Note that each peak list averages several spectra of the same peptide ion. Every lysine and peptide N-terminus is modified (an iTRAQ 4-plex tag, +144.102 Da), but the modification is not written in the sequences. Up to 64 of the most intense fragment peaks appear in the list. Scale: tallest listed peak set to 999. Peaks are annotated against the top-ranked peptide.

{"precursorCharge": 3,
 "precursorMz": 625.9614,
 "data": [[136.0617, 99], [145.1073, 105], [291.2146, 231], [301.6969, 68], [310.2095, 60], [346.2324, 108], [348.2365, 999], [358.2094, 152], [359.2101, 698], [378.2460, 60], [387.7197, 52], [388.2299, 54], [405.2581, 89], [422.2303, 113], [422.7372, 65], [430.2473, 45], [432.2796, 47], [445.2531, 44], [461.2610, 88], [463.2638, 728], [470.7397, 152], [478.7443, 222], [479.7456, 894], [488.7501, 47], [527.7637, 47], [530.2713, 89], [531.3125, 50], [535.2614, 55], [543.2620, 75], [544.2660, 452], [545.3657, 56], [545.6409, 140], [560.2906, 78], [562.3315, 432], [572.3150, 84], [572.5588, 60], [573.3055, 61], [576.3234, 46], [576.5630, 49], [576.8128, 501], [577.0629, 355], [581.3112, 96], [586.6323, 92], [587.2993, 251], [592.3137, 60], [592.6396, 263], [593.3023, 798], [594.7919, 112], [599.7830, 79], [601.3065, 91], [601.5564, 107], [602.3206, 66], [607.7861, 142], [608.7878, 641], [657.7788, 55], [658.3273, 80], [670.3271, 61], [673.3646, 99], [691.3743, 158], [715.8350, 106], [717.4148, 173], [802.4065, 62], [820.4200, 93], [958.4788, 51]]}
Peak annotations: 348.2365 [y2]; 479.7456 [b8-H3PO4²⁺]; 593.3023 [p-H3PO4³⁺]; 463.2638 [y3]; 359.2101 [b5²⁺]; 608.7878 [b10-H3PO4²⁺]; 544.2660 [b9-H3PO4²⁺]; 562.3315 [y4]; 291.2146 [y1]; 717.4148 [b5]; 691.3743 [y5]; 422.2303 [b7-H3PO4²⁺]; 715.8350 [b12-H3PO4²⁺]; 145.1073 [cleaved tag]; 673.3646 [y5-H2O]; 820.4200 [y6]; 658.3273 [b11-H3PO4²⁺]; 301.6969 [b4²⁺]; 422.7372 [b7-H3PO4²⁺+i]; 802.4065 [y6-H2O]; 545.3657 [b3]; 657.7788 [b10²⁺]; 387.7197 [b6²⁺]; 958.4788 [b8-H3PO4]; 445.2531 [y3-H2O]
Peptide: KGAGDGS[+79.9663]DEEVDGK
Reliability: almost certain, 99%
Formula: C65[13C]9H123N19[15N]3O32P | Calculated monoisotopic mass: 1874.8624 Da | Bond coverage: 10 of 13 | Order taken from the database: K1-A3, S7-D8

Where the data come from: Organism of origin: Plasmodium falciparum. Method used for fragmentation: HCD.